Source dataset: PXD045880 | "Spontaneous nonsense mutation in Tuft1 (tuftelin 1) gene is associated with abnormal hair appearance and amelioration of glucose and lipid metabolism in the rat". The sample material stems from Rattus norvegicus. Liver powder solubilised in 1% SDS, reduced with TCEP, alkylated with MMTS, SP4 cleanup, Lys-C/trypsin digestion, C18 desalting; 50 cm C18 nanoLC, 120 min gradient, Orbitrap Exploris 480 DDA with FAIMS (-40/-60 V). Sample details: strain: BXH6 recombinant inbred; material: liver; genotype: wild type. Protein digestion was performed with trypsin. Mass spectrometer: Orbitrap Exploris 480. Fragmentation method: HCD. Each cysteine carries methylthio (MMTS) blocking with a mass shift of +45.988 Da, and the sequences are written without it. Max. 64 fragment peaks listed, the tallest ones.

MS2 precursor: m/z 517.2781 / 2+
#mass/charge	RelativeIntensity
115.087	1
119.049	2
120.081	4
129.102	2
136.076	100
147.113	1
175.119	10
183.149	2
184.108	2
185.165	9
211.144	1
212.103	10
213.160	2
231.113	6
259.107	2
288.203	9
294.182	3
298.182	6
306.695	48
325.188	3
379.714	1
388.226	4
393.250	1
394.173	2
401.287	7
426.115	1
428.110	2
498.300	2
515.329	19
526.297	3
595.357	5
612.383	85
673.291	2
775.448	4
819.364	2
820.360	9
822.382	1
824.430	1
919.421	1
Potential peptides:
1) [-17.0265]-QFYPNLIR (prob. 99%)
Mods: cyclisation to pyroglutamate on the N-terminus
Precursor mass error: +2.3 ppm
Intensity explained: 88%
Protein match: Methanethiol oxidase (Selenbp1, Q8VIF7)
Residues: 412-419
Taxon: Rattus norvegicus
Precursor neutral mass: 1032.542 Da
Order taken from the database: Q1-F2
Labelled peaks:
- y1, 175.119
- y2, 288.203
- y3, 401.287
- y4, 515.329
- y5, 612.383
- y5 2+, 306.695
- y6, 775.448
- y6 2+, 388.226
- b2, 259.107
- y4-NH3, 498.300
- y5-NH3, 595.357
- y5-NH3 2+, 298.182
- y6-NH3 2+, 379.714
- a2, 231.113
- a3, 394.173
- int(PN-CO), 184.108
- int(PN), 212.103
- int(PNL), 325.188
- Imm-F, 120.081
- Imm-Y, 136.076